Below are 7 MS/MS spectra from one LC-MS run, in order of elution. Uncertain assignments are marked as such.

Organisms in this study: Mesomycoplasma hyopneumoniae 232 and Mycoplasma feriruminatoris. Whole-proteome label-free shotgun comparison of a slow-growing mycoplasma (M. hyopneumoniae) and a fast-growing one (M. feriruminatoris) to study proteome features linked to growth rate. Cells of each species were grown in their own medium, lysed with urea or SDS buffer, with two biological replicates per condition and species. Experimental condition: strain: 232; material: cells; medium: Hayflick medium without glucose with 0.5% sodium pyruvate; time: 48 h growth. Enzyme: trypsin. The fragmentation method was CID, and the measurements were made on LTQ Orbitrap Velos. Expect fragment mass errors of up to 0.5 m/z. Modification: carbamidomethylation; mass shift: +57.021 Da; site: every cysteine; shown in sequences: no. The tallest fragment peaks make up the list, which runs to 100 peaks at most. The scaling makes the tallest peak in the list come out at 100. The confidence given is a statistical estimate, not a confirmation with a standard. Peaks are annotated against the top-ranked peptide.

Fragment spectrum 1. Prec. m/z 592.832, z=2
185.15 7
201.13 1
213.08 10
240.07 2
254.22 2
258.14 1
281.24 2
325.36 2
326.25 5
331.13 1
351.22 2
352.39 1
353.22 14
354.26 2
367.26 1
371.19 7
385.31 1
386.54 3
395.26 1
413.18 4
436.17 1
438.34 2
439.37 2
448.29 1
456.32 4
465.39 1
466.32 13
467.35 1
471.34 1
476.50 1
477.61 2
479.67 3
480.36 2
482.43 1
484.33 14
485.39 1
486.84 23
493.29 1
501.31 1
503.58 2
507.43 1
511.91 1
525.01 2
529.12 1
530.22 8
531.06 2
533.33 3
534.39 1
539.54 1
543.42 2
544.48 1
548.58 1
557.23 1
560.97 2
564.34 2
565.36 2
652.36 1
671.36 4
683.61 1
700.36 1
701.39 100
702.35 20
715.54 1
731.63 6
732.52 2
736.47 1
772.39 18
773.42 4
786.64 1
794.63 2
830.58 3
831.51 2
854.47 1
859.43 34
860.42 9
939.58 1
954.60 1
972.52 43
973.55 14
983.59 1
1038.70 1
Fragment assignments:
533.33 → y5
701.39 → y7
772.39 → y8
859.43 → y9
972.52 → y10
486.84 → y10^2+
543.42 → y11^2+
213.08 → b2
326.25 → b3
413.18 → b4
484.33 → b5
466.32 → b5-H2O
185.15 → a2
456.32 → a5
467.35 → b5-H2O M+1
485.39 → b5 M+1
534.39 → y5 M+1
702.35 → y7 M+1
773.42 → y8 M+1
860.42 → y9 M+1
973.55 → y10 M+1
Putative peptide: VIISAPAGN[Deamidated]DVK
How sure: 95%
Alternatives: none
Modifications: deamidation on N9 | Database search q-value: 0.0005 | Measured neutral mass: 1183.649 Da

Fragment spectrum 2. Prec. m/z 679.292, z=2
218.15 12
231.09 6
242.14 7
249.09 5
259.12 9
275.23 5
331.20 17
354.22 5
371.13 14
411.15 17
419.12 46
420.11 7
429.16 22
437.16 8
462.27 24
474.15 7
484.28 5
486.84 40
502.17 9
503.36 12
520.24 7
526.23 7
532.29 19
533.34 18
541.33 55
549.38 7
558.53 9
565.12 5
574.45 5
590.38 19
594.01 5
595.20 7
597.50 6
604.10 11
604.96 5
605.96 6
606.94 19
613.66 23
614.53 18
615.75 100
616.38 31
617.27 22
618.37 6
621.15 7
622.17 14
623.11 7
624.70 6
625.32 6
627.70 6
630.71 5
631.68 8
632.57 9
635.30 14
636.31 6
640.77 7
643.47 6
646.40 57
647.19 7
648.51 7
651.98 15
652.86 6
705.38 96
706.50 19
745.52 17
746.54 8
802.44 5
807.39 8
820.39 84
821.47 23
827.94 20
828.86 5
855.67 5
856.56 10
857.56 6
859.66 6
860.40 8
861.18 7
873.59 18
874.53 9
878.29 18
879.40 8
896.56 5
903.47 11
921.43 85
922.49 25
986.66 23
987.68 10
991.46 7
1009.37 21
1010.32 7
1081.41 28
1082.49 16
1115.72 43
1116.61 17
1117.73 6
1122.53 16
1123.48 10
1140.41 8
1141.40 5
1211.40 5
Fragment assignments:
218.15 → y2
331.20 → y3
462.27 → y4
533.34 → y5
590.38 → y6
705.38 → y7
820.39 → y8
921.43 → y9
1081.41 → y10
541.33 → y10^2+
437.16 → b3
1140.41 → b10
1211.40 → b11
802.44 → y8-H2O
903.47 → y9-H2O
259.12 → b2-H2O
419.12 → b3-H2O
520.24 → b4-H2O
635.30 → b5-H2O
878.29 → b8-H2O
1009.37 → b9-H2O
249.09 → a2
625.32 → a5
636.31 → b5-H2O M+1
706.50 → y7 M+1
821.47 → y8 M+1
879.40 → b8-H2O M+1
922.49 → y9 M+1
1082.49 → y10 M+1
1141.40 → b10 M+1
Putative peptide: EFCTDN[Deamidated]GAMIAK
How sure: 99%
Alternatives: none
Modifications: deamidation on N6 | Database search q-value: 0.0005 | Measured neutral mass: 1356.569 Da

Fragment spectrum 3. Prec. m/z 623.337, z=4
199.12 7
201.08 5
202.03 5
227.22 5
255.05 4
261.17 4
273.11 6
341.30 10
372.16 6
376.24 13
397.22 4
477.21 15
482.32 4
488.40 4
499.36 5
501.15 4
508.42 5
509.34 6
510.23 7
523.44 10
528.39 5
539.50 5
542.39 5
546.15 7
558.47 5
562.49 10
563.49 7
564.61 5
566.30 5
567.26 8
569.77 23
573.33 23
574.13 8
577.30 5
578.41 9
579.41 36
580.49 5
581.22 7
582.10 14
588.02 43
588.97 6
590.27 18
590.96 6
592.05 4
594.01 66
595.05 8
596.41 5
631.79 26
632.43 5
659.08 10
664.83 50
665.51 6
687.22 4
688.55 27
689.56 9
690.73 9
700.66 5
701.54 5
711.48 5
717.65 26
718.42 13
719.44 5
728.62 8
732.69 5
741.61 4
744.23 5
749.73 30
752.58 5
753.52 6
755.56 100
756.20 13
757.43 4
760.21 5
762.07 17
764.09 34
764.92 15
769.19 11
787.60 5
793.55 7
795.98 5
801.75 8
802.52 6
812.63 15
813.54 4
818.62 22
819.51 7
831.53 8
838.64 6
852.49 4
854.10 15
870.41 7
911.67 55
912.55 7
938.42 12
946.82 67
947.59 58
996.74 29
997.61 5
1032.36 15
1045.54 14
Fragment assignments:
579.41 → y10^2+
762.07 → y13^2+
818.62 → y14^2+
854.10 → y15^2+
569.77 → y15^3+
911.67 → y16^2+
946.82 → y17^2+
631.79 → y17^3+
996.74 → y18^2+
664.83 → y18^3+
1032.36 → y19^2+
688.55 → y19^3+
717.65 → y20^3+
755.56 → y21^3+
227.22 → b2
341.30 → b3
499.36 → b5
769.19 → b15^2+
Putative peptide: LINSAVAN[Deamidated]AINNHGFEHSNLIIK
How sure: 50%
Alternatives: LINSAVANAINNHGFEHSNLIIK at M+1, 20%; LINSAVANAINN[Deamidated]HGFEHSNLIIK, 10%; LINSAVANAIN[Deamidated]NHGFEHSNLIIK, 10%
Measured neutral mass: 2489.319 Da

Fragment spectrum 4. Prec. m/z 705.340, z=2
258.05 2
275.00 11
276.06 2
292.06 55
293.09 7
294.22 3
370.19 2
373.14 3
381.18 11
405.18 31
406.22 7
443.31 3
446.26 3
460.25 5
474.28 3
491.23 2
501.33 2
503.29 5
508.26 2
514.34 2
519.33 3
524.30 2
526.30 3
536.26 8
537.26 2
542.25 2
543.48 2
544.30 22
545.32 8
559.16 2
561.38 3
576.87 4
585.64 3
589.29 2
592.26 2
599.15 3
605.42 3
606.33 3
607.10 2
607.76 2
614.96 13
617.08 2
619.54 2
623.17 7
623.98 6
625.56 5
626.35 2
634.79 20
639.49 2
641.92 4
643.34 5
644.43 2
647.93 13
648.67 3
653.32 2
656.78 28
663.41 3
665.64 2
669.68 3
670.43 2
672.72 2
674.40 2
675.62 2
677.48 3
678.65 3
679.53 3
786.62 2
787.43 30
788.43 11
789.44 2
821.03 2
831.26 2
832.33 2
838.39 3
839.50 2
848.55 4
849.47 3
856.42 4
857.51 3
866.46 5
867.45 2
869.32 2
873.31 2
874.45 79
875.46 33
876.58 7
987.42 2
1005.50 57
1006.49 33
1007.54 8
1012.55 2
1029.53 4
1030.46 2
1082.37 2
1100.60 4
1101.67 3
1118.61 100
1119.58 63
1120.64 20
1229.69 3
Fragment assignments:
294.22 → y2
381.18 → y3
544.30 → y4
643.34 → y5
787.43 → y7
874.45 → y8
1005.50 → y9
1118.61 → y10
292.06 → b2
405.18 → b3
536.26 → b4
866.46 → b8
1029.53 → b9
526.30 → y4-H2O
856.42 → y8-H2O
987.42 → y9-H2O
1100.60 → y10-H2O
1229.69 → y11-NH3
614.96 → y11-H2O^2+
275.00 → b2-NH3
519.33 → b4-NH3
508.26 → a4
838.39 → a8
406.22 → b3 M+1
537.26 → b4 M+1
545.32 → y4 M+1
644.43 → y5 M+1
788.43 → y7 M+1
867.45 → b8 M+1
875.46 → y8 M+1
1006.49 → y9 M+1
1030.46 → b9 M+1
1101.67 → y10-H2O M+1
1119.58 → y10 M+1
Putative peptide: YQLMSSGVYSFK
How sure: 99%
Alternatives: none
Modifications: none | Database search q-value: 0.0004 | Measured neutral mass: 1408.665 Da | Peptide ends: one end was not made by the enzyme

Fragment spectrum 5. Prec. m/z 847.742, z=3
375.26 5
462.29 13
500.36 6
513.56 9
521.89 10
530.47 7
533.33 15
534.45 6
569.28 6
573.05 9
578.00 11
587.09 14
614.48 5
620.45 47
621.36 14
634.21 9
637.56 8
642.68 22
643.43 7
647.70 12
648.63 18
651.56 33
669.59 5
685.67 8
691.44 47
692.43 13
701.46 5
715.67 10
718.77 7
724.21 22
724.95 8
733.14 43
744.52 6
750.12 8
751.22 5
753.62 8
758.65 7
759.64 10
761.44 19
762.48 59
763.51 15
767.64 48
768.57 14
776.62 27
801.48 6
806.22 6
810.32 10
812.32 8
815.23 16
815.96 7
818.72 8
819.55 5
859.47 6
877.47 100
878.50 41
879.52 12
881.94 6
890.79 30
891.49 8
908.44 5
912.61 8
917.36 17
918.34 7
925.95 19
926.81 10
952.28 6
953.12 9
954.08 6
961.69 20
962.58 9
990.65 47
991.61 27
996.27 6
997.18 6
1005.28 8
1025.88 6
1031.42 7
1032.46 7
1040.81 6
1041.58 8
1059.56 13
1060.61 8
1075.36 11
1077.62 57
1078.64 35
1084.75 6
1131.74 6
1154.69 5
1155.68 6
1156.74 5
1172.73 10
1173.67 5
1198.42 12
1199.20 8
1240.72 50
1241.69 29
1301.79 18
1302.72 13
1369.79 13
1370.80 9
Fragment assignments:
375.26 → y3
462.29 → y4
533.33 → y5
620.45 → y6
691.44 → y7
762.48 → y8
877.47 → y9
990.65 → y10
1077.62 → y11
1240.72 → y12
1369.79 → y13
761.44 → b6
1059.56 → b9
1172.73 → b10
587.09 → b10^2+
1301.79 → b11
651.56 → b11^2+
733.14 → b12^2+
776.62 → b13^2+
925.95 → b16^2+
961.69 → b17^2+
1005.28 → b18^2+
1198.42 → b22^2+
859.47 → y9-H2O
1041.58 → b9-H2O
1154.69 → b10-H2O
1155.68 → b10-NH3
767.64 → b13-H2O^2+
890.79 → b15^2+ or y17^2+
534.45 → y5 M+1
621.36 → y6 M+1
692.43 → y7 M+1
763.51 → y8 M+1
878.50 → y9 M+1
991.61 → y10 M+1
1060.61 → b9 M+1
1078.64 → y11 M+1
1156.74 → b10-NH3 M+1
1173.67 → b10 M+1
1241.69 → y12 M+1
1302.72 → b11 M+1
1370.80 → y13 M+1
Putative peptide: FN[Deamidated]DRLNSPNLEYSLDAASASLDK
How sure: 60%
Alternatives: FNDRLN[Deamidated]SPNLEYSLDAASASLDK, 30%; FNDRLNSPN[Deamidated]LEYSLDAASASLDK, 5%
The site of the modification is ambiguous.
Measured neutral mass: 2540.204 Da

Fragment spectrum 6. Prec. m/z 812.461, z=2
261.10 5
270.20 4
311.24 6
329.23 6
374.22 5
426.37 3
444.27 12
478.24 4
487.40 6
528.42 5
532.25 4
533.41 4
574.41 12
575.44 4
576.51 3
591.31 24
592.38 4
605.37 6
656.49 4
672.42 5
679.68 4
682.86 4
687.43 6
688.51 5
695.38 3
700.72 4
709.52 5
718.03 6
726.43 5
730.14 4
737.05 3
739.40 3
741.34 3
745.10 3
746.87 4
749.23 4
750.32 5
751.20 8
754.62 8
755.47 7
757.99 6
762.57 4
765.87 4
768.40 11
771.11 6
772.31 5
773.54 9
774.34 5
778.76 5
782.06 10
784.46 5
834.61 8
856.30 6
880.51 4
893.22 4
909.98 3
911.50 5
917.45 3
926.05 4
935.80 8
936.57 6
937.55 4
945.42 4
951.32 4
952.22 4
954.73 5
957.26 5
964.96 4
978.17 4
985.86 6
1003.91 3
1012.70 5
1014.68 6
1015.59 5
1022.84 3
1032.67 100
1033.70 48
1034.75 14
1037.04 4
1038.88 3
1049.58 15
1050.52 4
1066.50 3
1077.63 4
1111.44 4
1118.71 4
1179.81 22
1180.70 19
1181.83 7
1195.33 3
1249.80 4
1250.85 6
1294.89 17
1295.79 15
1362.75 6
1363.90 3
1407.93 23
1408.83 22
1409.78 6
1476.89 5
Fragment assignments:
374.22 → y3
487.40 → y4
574.41 → y5
687.43 → y6
834.61 → y7
935.80 → y8
1032.67 → y9
1179.81 → y10
1294.89 → y11
1407.93 → y12
768.40 → y13^2+
329.23 → b3
444.27 → b4
591.31 → b5
936.57 → b8
1049.58 → b9
1249.80 → b11
1362.75 → b12
1476.89 → b13
1014.68 → y9-H2O
311.24 → b3-H2O
426.37 → b4-H2O
1118.71 → b10-H2O
575.44 → y5 M+1
592.38 → b5 M+1
937.55 → b8 M+1
1033.70 → y9 M+1
1050.52 → b9 M+1
1180.70 → y10 M+1
1295.79 → y11 M+1
1363.90 → b12 M+1
1408.83 → y12 M+1
Putative peptide: SKLDFPTFLSILNK at M+1
How sure: 99%
Alternatives: none
Modifications: none | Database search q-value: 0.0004 | Measured neutral mass: 1622.907 Da (M+1 peak)

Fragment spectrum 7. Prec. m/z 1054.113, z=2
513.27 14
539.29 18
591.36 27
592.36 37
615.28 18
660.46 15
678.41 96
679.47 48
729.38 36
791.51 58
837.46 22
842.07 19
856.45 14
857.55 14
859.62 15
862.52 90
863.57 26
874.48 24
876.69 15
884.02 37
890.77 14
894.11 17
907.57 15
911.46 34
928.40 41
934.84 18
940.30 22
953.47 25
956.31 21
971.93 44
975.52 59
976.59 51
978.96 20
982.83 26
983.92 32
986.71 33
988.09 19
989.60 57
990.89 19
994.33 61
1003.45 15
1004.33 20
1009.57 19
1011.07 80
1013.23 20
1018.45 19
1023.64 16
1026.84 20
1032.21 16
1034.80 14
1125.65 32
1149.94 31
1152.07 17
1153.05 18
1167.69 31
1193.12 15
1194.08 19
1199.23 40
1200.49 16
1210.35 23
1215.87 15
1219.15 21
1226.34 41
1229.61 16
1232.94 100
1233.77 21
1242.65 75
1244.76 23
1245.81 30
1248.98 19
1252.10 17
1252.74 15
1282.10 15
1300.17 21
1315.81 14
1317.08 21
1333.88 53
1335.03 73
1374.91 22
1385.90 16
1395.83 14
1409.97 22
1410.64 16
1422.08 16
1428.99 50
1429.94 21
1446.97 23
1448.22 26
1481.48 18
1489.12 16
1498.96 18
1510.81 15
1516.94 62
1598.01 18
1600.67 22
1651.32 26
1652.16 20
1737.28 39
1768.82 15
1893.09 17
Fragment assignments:
591.36 → y5
678.41 → y6
791.51 → y7
862.52 → y8
975.52 → y9
1232.94 → y12
1333.88 → y13
1446.97 → y14
513.27 → b6
660.46 → b7
874.48 → b9
1018.45 → b11
1244.76 → b13
1315.81 → b14
1428.99 → b15
856.45 → b9-H2O
679.47 → y6 M+1
863.57 → y8 M+1
1233.77 → y12 M+1
1429.94 → b15 M+1
Putative peptide: LLAASGFITGSIIALSPYLAK at M+1
How sure: 50%
Alternatives: LLAASGFLTGSIIALSPYLAK at M+1, 50%
I/L variants: identical fragment masses.
Measured neutral mass: 2106.211 Da (M+1 peak)